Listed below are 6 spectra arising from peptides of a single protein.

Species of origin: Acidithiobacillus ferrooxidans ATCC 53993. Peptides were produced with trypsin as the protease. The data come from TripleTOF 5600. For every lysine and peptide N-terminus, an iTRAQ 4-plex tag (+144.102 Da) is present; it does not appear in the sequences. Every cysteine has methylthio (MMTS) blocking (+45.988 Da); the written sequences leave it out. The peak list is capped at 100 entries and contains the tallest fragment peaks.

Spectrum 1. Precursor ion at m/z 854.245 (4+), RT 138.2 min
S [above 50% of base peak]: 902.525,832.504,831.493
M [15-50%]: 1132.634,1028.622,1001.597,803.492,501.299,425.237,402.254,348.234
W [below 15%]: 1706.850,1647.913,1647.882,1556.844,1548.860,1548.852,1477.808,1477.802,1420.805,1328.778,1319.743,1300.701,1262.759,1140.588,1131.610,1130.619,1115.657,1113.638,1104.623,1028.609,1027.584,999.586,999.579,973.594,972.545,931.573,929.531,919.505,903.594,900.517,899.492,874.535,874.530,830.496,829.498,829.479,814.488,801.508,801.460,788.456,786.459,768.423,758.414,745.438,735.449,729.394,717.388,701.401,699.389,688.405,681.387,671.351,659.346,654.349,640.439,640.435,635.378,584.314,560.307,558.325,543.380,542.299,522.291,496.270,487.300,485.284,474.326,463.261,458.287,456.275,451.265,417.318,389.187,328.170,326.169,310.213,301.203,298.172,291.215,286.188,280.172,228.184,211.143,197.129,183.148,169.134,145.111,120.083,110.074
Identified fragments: y1+ +K = 291.215, y2+ +G = 348.234, y3+ +D = 463.261, y4+ +K = 735.449, y5+ +P = 832.504, y6+ +V = 931.573, y7+ +P = 1028.622, y8+ +S = 1115.657, y8++ = 558.325, y10+ +GF = 1319.743, y11+ +T = 1420.805, y12+ +G = 1477.808, y13+ +A = 1548.860, y14+ +V = 1647.913, y16++ +PI = 929.531, b2+ +KG = 474.326, b3++ +P = 286.188, b5+ +PY = 831.493, b6+ +A = 902.525, b7+ +V = 1001.597, b7++ = 501.299, b8+ +M = 1132.634, b10+ +PV = 1328.778, b12+ +ID = 1556.844, y5-H2O+ = 814.488, a3+ = 543.380, a5+ = 803.492, a6+ = 874.530, a7+ = 973.594, internal PV-CO = 169.134, internal PI-CO = 183.148, internal PV = 197.129, internal PI = 211.143, internal IDP = 326.169, internal PVID = 425.237, internal PKD = 485.284, internal PVIDP = 522.291, internal PKDG = 542.299, imm. F = 120.083
Suggested sequence: KGPPYAVMPVIDPIVAGTGFSPVPKDGK (90%)

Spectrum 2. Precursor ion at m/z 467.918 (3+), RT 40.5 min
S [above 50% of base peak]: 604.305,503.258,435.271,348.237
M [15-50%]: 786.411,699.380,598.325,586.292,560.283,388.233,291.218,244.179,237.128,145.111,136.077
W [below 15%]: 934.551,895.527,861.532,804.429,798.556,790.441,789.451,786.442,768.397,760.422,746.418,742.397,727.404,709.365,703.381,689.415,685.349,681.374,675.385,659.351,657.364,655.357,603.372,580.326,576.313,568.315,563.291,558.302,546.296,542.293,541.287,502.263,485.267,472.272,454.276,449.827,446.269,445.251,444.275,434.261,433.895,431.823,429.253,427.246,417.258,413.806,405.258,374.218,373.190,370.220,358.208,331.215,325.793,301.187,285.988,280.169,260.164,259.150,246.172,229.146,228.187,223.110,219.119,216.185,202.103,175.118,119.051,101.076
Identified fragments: y1+ +K = 291.218, y2+ +G = 348.237, y3+ +S = 435.271, y4+ +Y = 598.325, y5+ +T = 699.380, b1+ +V = 244.179, b2+ +S = 331.215, b3+ +G = 388.233, b4+ +D = 503.258, b5+ +T = 604.305, b6+ +V = 703.381, b7+ +T = 804.429, y3-H2O+ = 417.258, y4-H2O+ = 580.326, y5-H2O+ = 681.374, b3-H2O+ = 370.220, b5-H2O+ = 586.292, b7-H2O+ = 786.411, a1+ = 216.185, a5+ = 576.313, a6+ = 675.385, imm. Y = 136.077, tag ion = 145.111
Suggested sequence: VSGDTVTYSGK (99%)

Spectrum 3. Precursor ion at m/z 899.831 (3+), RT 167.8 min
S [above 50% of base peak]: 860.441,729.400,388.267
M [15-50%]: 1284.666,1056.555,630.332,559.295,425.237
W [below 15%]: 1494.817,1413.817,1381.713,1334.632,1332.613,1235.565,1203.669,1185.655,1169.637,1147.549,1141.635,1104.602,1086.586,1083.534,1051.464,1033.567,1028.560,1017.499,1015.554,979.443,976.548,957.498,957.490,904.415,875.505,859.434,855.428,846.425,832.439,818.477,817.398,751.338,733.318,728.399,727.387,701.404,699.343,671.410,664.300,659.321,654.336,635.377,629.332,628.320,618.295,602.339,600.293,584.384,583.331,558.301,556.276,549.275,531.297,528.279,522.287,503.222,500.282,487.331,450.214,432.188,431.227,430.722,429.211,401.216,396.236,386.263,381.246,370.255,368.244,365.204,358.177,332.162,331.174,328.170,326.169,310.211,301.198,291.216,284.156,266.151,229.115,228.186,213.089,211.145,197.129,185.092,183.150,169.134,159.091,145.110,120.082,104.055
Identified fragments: y1+ +K = 291.216, y2+ +P = 388.267, y3+ +V = 487.331, y4+ +P = 584.384, y5+ +S = 671.410, y6+ +F = 818.477, y7+ +G = 875.505, y8+ +T = 976.548, y9+ +G = 1033.567, y10+ +A = 1104.602, y11+ +V = 1203.669, y11++ = 602.339, y13+ +PI = 1413.817, b3+ +GPP = 396.236, b4+ +Y = 559.295, b5+ +A = 630.332, b6+ +V = 729.400, b7+ +M = 860.441, b8+ +P = 957.498, b9+ +V = 1056.555, b10+ +I = 1169.637, b11+ +D = 1284.666, b12+ +P = 1381.713, b13+ +I = 1494.817, y2-H2O+ = 370.255, y9-H2O+ = 1015.554, y10-H2O+ = 1086.586, y11-H2O+ = 1185.655, a3+ = 368.244, a4+ = 531.297, a6+ = 701.404, a7+ = 832.439, a9+ = 1028.560, internal SP = 185.092, internal ID = 229.115, internal SPV = 284.156, internal PVI = 310.211, internal IDP = 326.169, internal PIVA = 381.246, internal PVID = 425.237, internal PPYA = 429.211, internal PYAV = 431.227, internal PVIDP = 522.287, internal PPYAV = 528.279, internal PPYAVM = 659.321, imm. M = 104.055, imm. F = 120.082
Suggested sequence: GPPYAVMPVIDPIVAGTGFSPVPK (99%)

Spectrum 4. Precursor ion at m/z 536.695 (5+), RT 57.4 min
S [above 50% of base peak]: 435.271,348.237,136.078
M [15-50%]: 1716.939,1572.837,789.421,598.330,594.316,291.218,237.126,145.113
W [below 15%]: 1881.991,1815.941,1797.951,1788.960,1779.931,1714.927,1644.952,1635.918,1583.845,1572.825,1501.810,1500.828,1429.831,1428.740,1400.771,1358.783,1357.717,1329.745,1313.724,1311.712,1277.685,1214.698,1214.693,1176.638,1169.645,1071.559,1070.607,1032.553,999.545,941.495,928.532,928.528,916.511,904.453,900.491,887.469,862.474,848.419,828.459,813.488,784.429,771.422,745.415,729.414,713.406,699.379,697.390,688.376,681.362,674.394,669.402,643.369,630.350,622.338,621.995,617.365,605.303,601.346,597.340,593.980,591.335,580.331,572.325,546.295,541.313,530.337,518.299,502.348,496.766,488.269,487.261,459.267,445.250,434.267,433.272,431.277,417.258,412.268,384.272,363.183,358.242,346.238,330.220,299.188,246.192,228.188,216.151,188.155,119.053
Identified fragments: y1+ +K = 291.218, y2+ +G = 348.237, y3+ +S = 435.271, y4+ +Y = 598.330, y5+ +T = 699.379, y9+ = 1071.559, b2+ +AM(+15.99) = 363.183, b4+ +LE = 605.303, b6++ +KD = 496.766, b13+++ = 594.316, b14+ +T = 1881.991, b14++ = 941.495, y3-H2O+ = 417.258, y4-H2O+ = 580.331, y5-H2O+ = 681.362, b3-CH4SO+ = 412.268, b4-CH4SO+ = 541.313, b6-CH4SO+ = 928.532, b13-CH4SO+ = 1716.939, b16-H2O++ = 1032.553, a1+ = 188.155, internal TGKV = 530.337, imm. Y = 136.078
Suggested sequence: AM(+15.99)LEKDTGKVSGDTVTYSGK (99%)

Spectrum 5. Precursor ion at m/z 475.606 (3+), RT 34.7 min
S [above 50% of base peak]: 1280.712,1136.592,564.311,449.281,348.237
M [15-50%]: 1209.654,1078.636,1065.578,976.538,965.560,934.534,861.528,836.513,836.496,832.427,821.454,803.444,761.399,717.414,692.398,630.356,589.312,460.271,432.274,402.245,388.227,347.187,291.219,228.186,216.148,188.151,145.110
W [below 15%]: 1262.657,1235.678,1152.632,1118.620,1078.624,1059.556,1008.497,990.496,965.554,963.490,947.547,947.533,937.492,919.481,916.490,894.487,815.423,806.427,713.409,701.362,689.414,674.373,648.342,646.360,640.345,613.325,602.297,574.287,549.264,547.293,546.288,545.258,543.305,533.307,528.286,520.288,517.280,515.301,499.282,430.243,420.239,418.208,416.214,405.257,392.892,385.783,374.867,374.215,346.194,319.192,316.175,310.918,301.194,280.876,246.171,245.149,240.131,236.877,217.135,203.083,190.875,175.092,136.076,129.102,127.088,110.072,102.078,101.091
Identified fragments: y1+ +K = 291.219, y2+ +G = 348.237, y3+ +T = 449.281, y4+ +D = 564.311, y5+ +K = 836.513, y6+ +E = 965.554, y7+ +L = 1078.636, y8+ +M = 1209.654, b1+ +A = 216.148, b2+ +M = 347.187, b3+ +L = 460.271, b4+ +E = 589.312, b6+ +KD = 976.538, y4-NH3+ = 547.293, y6-H2O+ = 947.533, b7-H2O+ = 1059.556, a1+ = 188.151, a2+ = 319.192, a3+ = 432.274, internal LEKD = 630.356, tag ion = 145.110
Suggested sequence: AMLEKDTGK (99%)

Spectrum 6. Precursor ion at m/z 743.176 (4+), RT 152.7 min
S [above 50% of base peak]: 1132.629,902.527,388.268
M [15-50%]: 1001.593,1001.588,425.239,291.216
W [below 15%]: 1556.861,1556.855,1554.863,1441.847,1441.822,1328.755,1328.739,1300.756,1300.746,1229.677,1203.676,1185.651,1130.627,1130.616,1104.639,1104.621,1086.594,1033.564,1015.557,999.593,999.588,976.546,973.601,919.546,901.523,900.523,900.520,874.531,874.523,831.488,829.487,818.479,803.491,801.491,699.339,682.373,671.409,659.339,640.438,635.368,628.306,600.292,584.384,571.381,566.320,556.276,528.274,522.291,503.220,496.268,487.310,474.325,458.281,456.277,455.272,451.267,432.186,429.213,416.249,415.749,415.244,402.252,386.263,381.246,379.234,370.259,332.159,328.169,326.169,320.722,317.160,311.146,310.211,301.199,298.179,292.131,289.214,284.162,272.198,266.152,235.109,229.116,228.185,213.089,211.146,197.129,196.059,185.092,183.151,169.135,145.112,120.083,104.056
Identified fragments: y1+ +K = 291.216, y2+ +P = 388.268, y4+ +PV = 584.384, y5+ +S = 671.409, y6+ +F = 818.479, y8+ +TG = 976.546, y9+ +G = 1033.564, y10+ +A = 1104.621, y11+ +V = 1203.676, y17++ = 919.546, b2+ +KG = 474.325, b3+ +P = 571.381, b5+ +PY = 831.488, b5++ = 416.249, b6+ +A = 902.527, b7+ +V = 1001.593, b8+ +M = 1132.629, b9+ +P = 1229.677, b10+ +V = 1328.755, b11+ +I = 1441.847, b12+ +D = 1556.861, y9-H2O+ = 1015.557, y10-H2O+ = 1086.594, y11-H2O+ = 1185.651, a5+ = 803.491, a6+ = 874.531, a7+ = 973.601, a8+ = 1104.639, a10+ = 1300.756, internal SP = 185.092, internal PV = 197.129, internal ID = 229.116, internal PVI = 310.211, internal IDP = 326.169, internal VMP = 328.169, internal PYA = 332.159, internal PIVA = 381.246, internal PVID = 425.239, internal PPYA = 429.213, internal PVIDP = 522.291, internal PPYAV = 528.274, internal PVIDPI = 635.368, imm. F = 120.083
Suggested sequence: KGPPYAVMPVIDPIVAGTGFSPVPK (99%)

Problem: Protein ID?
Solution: Rusticyanin (rus, B7JAQ0).

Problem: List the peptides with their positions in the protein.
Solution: AMLEKDTGK (49-57), AMLEKDTGKVSGDTVTYSGK (49-68), VSGDTVTYSGK (58-68), KGPPYAVMPVIDPIVAGTGFSPVPK (124-148), KGPPYAVMPVIDPIVAGTGFSPVPKDGK (124-151), GPPYAVMPVIDPIVAGTGFSPVPK (125-148).

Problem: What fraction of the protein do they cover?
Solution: 48 out of 187 residues (26%).